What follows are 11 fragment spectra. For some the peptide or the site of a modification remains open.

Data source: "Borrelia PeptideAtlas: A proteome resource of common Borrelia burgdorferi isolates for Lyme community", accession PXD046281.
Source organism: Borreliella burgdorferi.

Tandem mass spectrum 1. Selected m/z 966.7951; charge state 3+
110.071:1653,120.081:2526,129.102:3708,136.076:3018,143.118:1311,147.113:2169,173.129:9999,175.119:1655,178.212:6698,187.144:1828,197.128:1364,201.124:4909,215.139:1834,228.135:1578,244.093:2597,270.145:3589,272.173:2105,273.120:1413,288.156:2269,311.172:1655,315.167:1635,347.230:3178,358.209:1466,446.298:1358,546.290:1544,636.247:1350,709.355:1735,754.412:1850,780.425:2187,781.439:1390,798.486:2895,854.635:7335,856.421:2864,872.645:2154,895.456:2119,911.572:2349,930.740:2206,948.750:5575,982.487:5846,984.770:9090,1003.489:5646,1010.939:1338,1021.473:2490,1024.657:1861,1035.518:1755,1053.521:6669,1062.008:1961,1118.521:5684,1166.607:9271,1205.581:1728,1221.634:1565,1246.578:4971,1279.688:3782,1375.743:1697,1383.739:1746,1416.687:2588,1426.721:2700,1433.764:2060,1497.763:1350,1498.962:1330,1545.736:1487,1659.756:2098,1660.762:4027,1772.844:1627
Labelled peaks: 175.119 y1 +R, 546.290 y4 +ELE, 709.355 y5 +Y, 856.421 y6 +F, 1003.489 y7 +F, 1118.521 y8 +D, 1246.578 y9 +Q, 1416.687 y11 +GI, 1545.736 y12 +E, 1660.762 y13 +N(deam), 201.124 b2 +SI, 288.156 b3 +S, 270.145 b3-18, 173.129 a2, 315.167 int SLN, 110.071 imm. H, 120.081 imm. F, 136.076 imm. Y
Possible sequences:
* SISLNFNPDHLN(deam)EGIQDFFYELER: 60%
* SISLNFNPDHLNEGIQDFFYELER picked at isotope +1: 25%
* SISLN(deam)FNPDHLNEGIQDFFYELER: 5%
* SISLNFN(deam)PDHLNEGIQDFFYELER: 5%
Measured neutral mass: 2897.363 Da

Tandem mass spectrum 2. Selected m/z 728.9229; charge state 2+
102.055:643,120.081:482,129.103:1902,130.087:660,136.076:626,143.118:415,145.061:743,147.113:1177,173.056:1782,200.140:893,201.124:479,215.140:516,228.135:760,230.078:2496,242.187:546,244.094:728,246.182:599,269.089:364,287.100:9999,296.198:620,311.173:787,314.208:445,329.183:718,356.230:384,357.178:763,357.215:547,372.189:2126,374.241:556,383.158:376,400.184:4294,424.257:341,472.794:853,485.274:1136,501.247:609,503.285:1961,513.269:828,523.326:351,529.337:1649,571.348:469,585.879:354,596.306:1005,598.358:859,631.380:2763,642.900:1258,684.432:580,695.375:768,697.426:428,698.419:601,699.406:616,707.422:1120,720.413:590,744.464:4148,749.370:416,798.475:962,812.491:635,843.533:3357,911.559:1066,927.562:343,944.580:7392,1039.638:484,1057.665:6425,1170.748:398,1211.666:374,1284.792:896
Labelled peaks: 147.113 y1 +K, 246.182 y2 +V, 374.241 y3 +Q, 503.285 y4 +E, 631.380 y5 +K, 744.464 y6 +L, 843.533 y7 +V, 944.580 y8 +T, 472.794 y8^2+, 1057.665 y9 +L, 529.337 y9^2+, 1170.748 y10 +I, 585.879 y10^2+, 1284.792 y12 +GG, 642.900 y12^2+, 129.103 y1-18, 130.087 y1-17, 356.230 y3-18, 357.215 y3-17, 485.274 y4-18, 927.562 y8-17, 200.140 int QV-28, 201.124 int TV, 215.140 int LT, 228.135 int QV, 242.187 int LK, 296.198 int LTV-18, 314.208 int LTV, 357.178 int EQV, 102.055 imm. E
Possible sequences:
* (ac)-EGGILTVLKEQVK picked at isotope +1: 99%
Theoretical neutral mass: 1454.8344 Da; Share of listed intensity explained: 53%; Bonds covered: 11 of 12; Measured neutral mass: 1455.831 Da (M+1 peak)

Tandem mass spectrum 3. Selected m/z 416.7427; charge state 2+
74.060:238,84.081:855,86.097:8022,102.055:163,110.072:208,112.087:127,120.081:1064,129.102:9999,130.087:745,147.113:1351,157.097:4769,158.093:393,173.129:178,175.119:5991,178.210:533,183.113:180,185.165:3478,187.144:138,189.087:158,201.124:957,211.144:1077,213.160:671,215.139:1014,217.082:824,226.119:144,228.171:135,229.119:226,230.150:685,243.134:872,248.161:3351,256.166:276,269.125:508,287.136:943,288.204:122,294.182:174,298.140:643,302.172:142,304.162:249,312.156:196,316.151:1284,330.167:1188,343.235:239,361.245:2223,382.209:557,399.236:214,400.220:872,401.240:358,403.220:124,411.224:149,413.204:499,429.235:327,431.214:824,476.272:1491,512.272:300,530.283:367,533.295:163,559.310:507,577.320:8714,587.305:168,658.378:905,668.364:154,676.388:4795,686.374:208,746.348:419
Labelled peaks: 147.113 y1 +K, 248.161 y2 +T, 361.245 y3 +I, 476.272 y4 +N(deam), 577.320 y5 +T, 676.388 y6 +V, 157.097 b2 +GV, 256.166 b3 +V, 686.374 b7, 130.087 y1-17, 230.150 y2-18, 343.235 y3-18, 559.310 y5-18, 658.378 y6-18, 668.364 b7-18, 129.102 a2, 228.171 a3, 173.129 int VT-28, 183.113 int VT-18, 187.144 int IT-28, 189.087 int TN(deam)-28, 201.124 int VT, 215.139 int IT, 217.082 int TN(deam), 229.119 int N(deam)I, 298.140 int VTN(deam)-18, 312.156 int TN(deam)I-18, 316.151 int VTN(deam), 330.167 int TN(deam)I, 429.235 int VTN(deam)I, 431.214 int TN(deam)IT, 74.060 imm. T, 84.081 imm. K-17, 86.097 imm. L/I
Possible sequences:
* GVVTN(deam)ITK: 99%
Theoretical neutral mass: 831.4702 Da; Share of listed intensity explained: 73%; Bonds covered: 6 of 7; Measured neutral mass: 831.471 Da

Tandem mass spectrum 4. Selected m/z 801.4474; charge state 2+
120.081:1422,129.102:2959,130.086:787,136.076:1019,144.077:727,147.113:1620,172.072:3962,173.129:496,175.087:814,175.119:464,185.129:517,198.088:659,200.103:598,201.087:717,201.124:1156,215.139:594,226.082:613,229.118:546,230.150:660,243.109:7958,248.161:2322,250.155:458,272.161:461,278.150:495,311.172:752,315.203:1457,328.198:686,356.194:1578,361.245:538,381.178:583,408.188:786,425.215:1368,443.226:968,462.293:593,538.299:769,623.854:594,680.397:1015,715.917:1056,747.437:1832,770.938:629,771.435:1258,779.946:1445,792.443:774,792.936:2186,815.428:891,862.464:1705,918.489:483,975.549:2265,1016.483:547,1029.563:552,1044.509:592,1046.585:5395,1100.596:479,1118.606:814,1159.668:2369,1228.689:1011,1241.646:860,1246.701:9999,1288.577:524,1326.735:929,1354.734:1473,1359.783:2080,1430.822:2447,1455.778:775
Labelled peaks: 147.113 y1 +K, 248.161 y2 +T, 361.245 y3 +L, 462.293 y4 +T, 747.437 y6 +RE, 862.464 y7 +D, 975.549 y8 +I, 1046.585 y9 +A, 1159.668 y10 +L, 1246.701 y11 +S, 623.854 y11^2+, 1359.783 y12 +I, 680.397 y12^2+, 1430.822 y13 +A, 715.917 y13^2+, 1241.646 b11, 1354.734 b12 +L, 1455.778 b13 +T, 129.102 y1-18, 130.086 y1-17, 230.150 y2-18, 1029.563 y9-17, 1228.689 y11-18, 1326.735 a12, 792.443 parent-18^2+, 792.936 parent-17^2+, 173.129 int IS-28, 185.129 int AI, 201.124 int IS, 215.139 int TL, 229.118 int ID, 272.161 int AIS
Possible sequences:
* (ac)-Q(deam)AISLAIDRETLTK: 90%
Theoretical neutral mass: 1600.8672 Da; Share of listed intensity explained: 59%; Bonds covered: 12 of 13; Measured neutral mass: 1600.880 Da

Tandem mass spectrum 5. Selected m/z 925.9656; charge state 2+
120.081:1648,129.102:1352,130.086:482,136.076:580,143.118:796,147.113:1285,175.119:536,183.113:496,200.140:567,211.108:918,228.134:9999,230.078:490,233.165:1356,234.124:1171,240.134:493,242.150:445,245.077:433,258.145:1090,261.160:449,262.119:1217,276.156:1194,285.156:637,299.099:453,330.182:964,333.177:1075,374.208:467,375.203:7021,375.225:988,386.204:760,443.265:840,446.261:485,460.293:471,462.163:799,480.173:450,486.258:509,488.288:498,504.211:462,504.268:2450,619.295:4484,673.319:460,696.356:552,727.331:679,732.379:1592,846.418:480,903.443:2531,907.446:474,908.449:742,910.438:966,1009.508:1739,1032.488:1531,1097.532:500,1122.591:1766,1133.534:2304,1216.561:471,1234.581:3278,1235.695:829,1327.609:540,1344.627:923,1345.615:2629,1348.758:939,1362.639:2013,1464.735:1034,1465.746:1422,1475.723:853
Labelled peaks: 147.113 y1 +K, 276.156 y2 +E, 375.225 y3 +V, 504.268 y4 +E, 619.295 y5 +N(deam), 732.379 y6 +L, 846.418 y7 +N, 903.443 y8 +G, 1032.488 y9 +E, 1133.534 y10 +T, 1234.581 y11 +T, 1362.639 y12 +Q, 228.134 b2 +IN, 375.203 b3 +F, 488.288 b4 +I, 129.102 y1-18, 130.086 y1-17, 258.145 y2-18, 486.258 y4-18, 1216.561 y11-18, 1344.627 y12-18, 1345.615 y12-17, 211.108 b2-17, 200.140 a2, 460.293 a4, 233.165 int FI-28, 234.124 int NF-28, 242.150 int IQ, 245.077 int N(deam)E, 261.160 int FI, 262.119 int NF, 285.156 int GNL, 120.081 imm. F
Possible sequences:
* INFIQTTEGNLN(deam)EVEK picked at isotope +1: 99%
Theoretical neutral mass: 1848.9105 Da; Share of listed intensity explained: 71%; Bonds covered: 14 of 15; Measured neutral mass: 1849.917 Da (M+1 peak)

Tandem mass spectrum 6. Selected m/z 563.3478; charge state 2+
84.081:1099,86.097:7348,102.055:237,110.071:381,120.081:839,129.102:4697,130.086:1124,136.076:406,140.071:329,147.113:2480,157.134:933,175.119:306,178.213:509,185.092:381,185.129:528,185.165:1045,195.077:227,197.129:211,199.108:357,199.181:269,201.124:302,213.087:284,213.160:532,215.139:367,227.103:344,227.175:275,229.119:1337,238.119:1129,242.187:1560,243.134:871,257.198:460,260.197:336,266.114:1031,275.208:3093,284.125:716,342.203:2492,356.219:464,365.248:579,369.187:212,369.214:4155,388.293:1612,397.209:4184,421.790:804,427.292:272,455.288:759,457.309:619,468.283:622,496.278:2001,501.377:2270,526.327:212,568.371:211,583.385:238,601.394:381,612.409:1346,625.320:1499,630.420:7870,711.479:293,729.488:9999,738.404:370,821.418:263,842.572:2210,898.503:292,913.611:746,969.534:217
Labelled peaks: 147.113 y1 +K, 275.208 y2 +K, 388.293 y3 +I, 501.377 y4 +L, 630.420 y5 +E, 496.278 b4, 625.320 b5 +E, 738.404 b6 +L, 129.102 y1-18, 130.086 y1-17, 257.198 y2-18, 612.409 y5-18, 468.283 a4, 356.219 int ELI, 84.081 imm. K-17, 86.097 imm. L/I, 102.055 imm. E
Possible sequences:
* (ac)-VPKEELIKK: 99%
Theoretical neutral mass: 1124.6805 Da; Share of listed intensity explained: 46%; Bonds covered: 5 of 8; Measured neutral mass: 1124.681 Da

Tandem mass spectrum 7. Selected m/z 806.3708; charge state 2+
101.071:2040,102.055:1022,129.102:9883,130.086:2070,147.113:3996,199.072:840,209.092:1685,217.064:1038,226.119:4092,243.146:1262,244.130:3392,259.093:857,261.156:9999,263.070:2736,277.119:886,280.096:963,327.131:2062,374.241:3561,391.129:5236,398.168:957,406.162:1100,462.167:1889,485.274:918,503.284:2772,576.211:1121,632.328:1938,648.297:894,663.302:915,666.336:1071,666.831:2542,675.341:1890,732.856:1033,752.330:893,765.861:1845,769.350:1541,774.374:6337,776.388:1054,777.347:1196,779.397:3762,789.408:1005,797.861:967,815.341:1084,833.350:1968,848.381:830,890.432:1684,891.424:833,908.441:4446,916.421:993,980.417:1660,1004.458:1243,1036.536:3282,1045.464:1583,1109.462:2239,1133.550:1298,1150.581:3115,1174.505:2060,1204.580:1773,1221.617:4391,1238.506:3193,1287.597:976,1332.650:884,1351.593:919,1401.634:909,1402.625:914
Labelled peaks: 147.113 y1 +K, 261.156 y2 +N, 374.241 y3 +L, 503.284 y4 +E, 632.328 y5 +E, 779.397 y6 +F, 908.441 y7 +E, 1036.536 y8 +K, 1150.581 y9 +N, 1221.617 y10 +A, 675.341 y11^2+ +Q, 732.856 y12^2+ +D, 263.070 b2 +M(ox)D, 391.129 b3 +Q, 462.167 b4 +A, 576.211 b5 +N, 833.350 b7 +KE, 980.417 b8 +F, 1109.462 b9 +E, 1238.506 b10 +E, 1351.593 b11 +L, 129.102 y1-18, 130.086 y1-17, 243.146 y2-18, 244.130 y2-17, 485.274 y4-18, 890.432 y7-18, 1133.550 y9-17, 1204.580 y10-17, 1332.650 y11-17, 666.336 y11-18^2+, 666.831 y11-17^2+, 199.072 b2-64, 327.131 b3-64, 398.168 b4-64, 769.350 b7-64, 815.341 b7-18, 916.421 b8-64, 1045.464 b9-64, 1174.505 b10-64, 1287.597 b11-64, 1401.634 b12-64, 774.374 parent-64^2+, 797.861 parent-17^2+, 259.093 int EE, 277.119 int EF, 406.162 int EFE, 101.071 imm. Q, 102.055 imm. E, 891.424 y7-18 13C, 1402.625 b12-64 13C
Possible sequences:
* M(ox)DQANKEFEELNK: 99%
Theoretical neutral mass: 1610.7246 Da; Share of listed intensity explained: 87%; Bonds covered: 12 of 12; Measured neutral mass: 1610.727 Da

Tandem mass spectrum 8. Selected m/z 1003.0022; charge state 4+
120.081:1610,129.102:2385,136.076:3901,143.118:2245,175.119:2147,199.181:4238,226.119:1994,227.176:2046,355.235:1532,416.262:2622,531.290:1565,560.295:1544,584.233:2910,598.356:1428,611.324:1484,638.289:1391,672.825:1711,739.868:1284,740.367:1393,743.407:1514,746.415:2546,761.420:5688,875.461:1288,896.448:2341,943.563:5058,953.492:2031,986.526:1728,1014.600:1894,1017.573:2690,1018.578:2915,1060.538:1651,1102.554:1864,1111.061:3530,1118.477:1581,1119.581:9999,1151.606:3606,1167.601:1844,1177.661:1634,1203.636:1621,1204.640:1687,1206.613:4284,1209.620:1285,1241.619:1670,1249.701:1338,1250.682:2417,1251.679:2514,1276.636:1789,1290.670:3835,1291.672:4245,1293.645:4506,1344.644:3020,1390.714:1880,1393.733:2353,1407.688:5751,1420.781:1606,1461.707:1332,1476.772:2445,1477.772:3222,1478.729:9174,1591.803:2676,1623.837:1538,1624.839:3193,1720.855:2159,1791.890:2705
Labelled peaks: 175.119 y1 +R, 416.262 y3 +LQ, 531.290 y4 +D, 746.415 y6 +SK, 875.461 y7 +E, 1119.581 y9 +PF, 560.295 y9^2+, 1206.613 y10 +S, 1293.645 y11 +S, 1407.688 y12 +N, 1478.729 y13 +A, 739.868 y13^2+, 1591.803 y14 +I, 1720.855 y15 +E, 1791.890 y16 +A, 896.448 y16^2+, 1060.538 y19^2+ +NTL, 1111.061 y20^2+ +T, 1167.601 y21^2+ +L, 1276.636 y23^2+ +AM(ox), 227.176 b2 +LL, 355.235 b3 +Q, 598.356 b5 +DK, 761.420 b6 +Y, 986.526 b8 +PQ, 1344.644 b11 +NED, 672.825 b11^2+, 1102.554 y9-17, 1461.707 y13-17, 743.407 b6-18, 199.181 a2, 226.119 int PQ, 584.233 int PQNED, 120.081 imm. F, 136.076 imm. Y, 740.367 y13^2+ 13C
Possible sequences:
* LLQDKYPQNEDIAM(ox)LTNTLAEIANSSPFESKDLQR: 99%
Theoretical neutral mass: 4007.9786 Da; Share of listed intensity explained: 61%; Bonds covered: 23 of 34; Measured neutral mass: 4007.980 Da

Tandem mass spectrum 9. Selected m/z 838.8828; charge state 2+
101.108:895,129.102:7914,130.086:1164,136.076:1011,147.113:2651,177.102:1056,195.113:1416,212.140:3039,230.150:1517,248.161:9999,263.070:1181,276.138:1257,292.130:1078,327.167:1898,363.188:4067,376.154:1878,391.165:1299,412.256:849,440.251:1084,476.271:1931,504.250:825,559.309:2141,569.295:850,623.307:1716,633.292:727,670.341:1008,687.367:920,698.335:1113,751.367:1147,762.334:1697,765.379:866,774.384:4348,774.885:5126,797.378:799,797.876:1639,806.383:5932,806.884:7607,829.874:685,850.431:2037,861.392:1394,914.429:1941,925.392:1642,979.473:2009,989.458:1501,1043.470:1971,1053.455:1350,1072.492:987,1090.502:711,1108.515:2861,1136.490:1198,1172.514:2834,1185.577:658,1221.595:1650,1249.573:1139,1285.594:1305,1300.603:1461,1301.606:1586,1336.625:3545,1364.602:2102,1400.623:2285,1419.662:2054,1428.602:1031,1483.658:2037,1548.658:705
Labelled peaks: 147.113 y1 +K, 248.161 y2 +T, 363.188 y3 +D, 476.271 y4 +I, 623.307 y5 +M(ox), 751.367 y6 +Q, 914.429 y7 +Y, 1043.470 y8 +E, 1172.514 y9 +E, 1285.594 y10 +L, 1400.623 y11 +D, 276.138 b2 +KM(ox), 391.165 b3 +D, 504.250 b4 +L, 633.292 b5 +E, 762.334 b6 +E, 925.392 b7 +Y, 1053.455 b8 +Q, 1428.602 b11 +M(ox)ID, 129.102 y1-18, 130.086 y1-17, 230.150 y2-18, 559.309 y5-64, 687.367 y6-64, 850.431 y7-64, 979.473 y8-64, 1108.515 y9-64, 1221.595 y10-64, 1336.625 y11-64, 1483.658 y12-64, 212.140 b2-64, 327.167 b3-64, 440.251 b4-64, 569.295 b5-64, 698.335 b6-64, 861.392 b7-64, 989.458 b8-64, 1136.490 b9-64, 1249.573 b10-64, 1364.602 b11-64, 101.108 a1, 806.383 parent-64^2+, 829.874 parent-17^2+, 376.154 int M(ox)DL, 136.076 imm. Y, 806.884 parent-64^2+ 13C
Possible sequences:
* KM(ox)DLEEYQM(ox)IDTK picked at isotope +1: 99%
Theoretical neutral mass: 1674.7481 Da; Share of listed intensity explained: 79%; Bonds covered: 11 of 12; Measured neutral mass: 1675.751 Da (M+1 peak)

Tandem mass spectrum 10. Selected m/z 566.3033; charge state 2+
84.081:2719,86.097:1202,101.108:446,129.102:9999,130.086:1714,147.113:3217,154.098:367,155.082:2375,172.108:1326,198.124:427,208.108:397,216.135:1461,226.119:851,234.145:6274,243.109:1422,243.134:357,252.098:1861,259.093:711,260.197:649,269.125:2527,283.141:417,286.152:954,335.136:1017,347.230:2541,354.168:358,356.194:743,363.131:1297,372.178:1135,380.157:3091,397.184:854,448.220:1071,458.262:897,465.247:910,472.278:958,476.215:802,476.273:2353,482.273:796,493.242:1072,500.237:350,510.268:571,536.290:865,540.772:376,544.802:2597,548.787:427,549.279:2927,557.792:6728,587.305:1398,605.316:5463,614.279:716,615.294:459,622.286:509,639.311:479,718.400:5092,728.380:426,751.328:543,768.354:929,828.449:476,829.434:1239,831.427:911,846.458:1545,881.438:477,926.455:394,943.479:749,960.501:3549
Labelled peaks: 147.113 y1 +K, 234.145 y2 +S, 347.230 y3 +L, 476.273 y4 +E, 605.316 y5 +E, 718.400 y6 +I, 846.458 y7 +Q, 493.242 b8^2+, 129.102 y1-18, 130.086 y1-17, 216.135 y2-18, 458.262 y4-18, 587.305 y5-18, 828.449 y7-18, 829.434 y7-17, 943.479 y8-18, 557.792 parent-17^2+, 243.134 int IE, 259.093 int EE, 354.168 int IEE-18, 372.178 int IEE, 500.237 int QIEE, 84.081 imm. K-17, 86.097 imm. L/I, 101.108 imm. K
Possible sequences:
* (ac)-KN(deam)QIEELSK: 85%
* (ac)-KNQIEELSK picked at isotope +1: 5%
Theoretical neutral mass: 1130.5819 Da; Share of listed intensity explained: 58%; Bonds covered: 7 of 8; Measured neutral mass: 1130.592 Da

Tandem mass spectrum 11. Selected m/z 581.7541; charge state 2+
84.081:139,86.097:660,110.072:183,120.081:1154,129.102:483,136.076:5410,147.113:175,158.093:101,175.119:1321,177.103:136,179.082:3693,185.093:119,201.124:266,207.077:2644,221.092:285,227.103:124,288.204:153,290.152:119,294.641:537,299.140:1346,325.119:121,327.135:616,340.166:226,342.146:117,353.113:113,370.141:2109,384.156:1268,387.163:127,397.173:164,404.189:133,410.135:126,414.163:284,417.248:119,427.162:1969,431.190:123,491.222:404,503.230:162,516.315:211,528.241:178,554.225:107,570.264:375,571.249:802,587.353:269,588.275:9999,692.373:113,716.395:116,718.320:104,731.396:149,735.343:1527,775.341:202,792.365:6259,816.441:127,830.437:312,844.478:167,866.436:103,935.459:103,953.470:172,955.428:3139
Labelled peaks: 175.119 y1 +R, 404.189 y3 +ND, 491.222 y4 +S, 588.275 y5 +P, 294.641 y5^2+, 735.343 y6 +F, 792.365 y7 +G, 955.428 y8 +Y, 158.093 y1-17, 387.163 y3-17, 570.264 y5-18, 571.249 y5-17, 718.320 y6-17, 775.341 y7-17, 185.093 int PS, 221.092 int YG, 299.140 int PSN, 414.163 int PSND, 120.081 imm. F, 136.076 imm. Y
Possible sequences:
* (ac)-YYGFPSNDR picked at isotope +2: 90%
Theoretical neutral mass: 1159.4934 Da; Share of listed intensity explained: 65%; Bonds covered: 7 of 8; Measured neutral mass: 1161.494 Da (M+2 peak)